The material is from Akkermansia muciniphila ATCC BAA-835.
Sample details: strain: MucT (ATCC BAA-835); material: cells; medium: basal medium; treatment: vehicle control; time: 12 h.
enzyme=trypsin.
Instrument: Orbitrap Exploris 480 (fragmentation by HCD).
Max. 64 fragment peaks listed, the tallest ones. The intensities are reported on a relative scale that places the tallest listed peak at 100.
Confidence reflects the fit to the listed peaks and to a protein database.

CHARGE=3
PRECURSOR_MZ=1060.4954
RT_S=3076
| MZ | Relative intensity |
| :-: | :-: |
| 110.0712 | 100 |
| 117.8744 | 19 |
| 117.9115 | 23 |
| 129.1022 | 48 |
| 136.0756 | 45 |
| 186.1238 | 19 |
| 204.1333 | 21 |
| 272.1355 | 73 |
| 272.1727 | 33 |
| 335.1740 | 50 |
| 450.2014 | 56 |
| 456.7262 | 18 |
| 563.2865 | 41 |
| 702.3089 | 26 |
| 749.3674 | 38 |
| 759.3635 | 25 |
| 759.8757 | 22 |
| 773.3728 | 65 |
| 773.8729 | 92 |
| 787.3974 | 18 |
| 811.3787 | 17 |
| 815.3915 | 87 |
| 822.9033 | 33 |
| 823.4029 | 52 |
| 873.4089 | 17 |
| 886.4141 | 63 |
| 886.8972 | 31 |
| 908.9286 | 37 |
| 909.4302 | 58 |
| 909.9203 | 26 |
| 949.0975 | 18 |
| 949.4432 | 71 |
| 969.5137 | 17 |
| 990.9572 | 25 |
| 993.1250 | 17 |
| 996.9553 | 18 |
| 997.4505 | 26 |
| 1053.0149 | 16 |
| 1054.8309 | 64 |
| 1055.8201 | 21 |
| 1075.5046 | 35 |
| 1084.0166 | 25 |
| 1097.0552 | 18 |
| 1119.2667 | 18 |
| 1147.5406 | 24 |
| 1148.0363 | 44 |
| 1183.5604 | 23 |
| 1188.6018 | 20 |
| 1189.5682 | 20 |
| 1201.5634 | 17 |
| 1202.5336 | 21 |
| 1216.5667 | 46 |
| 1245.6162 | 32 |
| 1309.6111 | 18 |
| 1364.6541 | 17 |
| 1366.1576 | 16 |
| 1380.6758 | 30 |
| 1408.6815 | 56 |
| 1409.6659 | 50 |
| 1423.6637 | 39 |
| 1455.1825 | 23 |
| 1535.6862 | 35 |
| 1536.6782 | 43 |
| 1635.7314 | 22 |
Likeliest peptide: RDPMAMLP[Oxidation]FIGYHVGDYWQHWLDMGK (fair); else RDPMAM[Oxidation]LPFIGYHVGDYWQHWLDMGK (speculative); else RDPM[Oxidation]AMLPFIGYHVGDYWQHWLDMGK (speculative)
These differ only in where the modification sits.
Protein match: Phosphoenolpyruvate carboxykinase [GTP] (pckG, B2URF0) | Observed mass: 3178.464 Da
Peak annotations for the leading candidate:
110.0712	imm H
129.1022	y1-H2O+
136.0756	imm Y
186.1238	y2-H2O+
204.1333	y2+
272.1355	b2+
335.1740	y3+
450.2014	y4+
563.2865	y5+
702.3089	b6+
749.3674	y6+
773.3728	b13++
773.8729	b13++ iso1
787.3974	a7+
815.3915	b7+
822.9033	b14++
823.4029	b14++ iso1
886.4141	y7+
908.9286	b16++
909.4302	b16++ iso1
997.4505	y8-NH3+
1054.8309	parent-NH3+++
1075.5046	b9+
1147.5406	b19++
1148.0363	b19++ iso1
1188.6018	b10+
1245.6162	b11+
1380.6758	a12+
1408.6815	b12+
1535.6862	y12+
1536.6782	y12+ iso1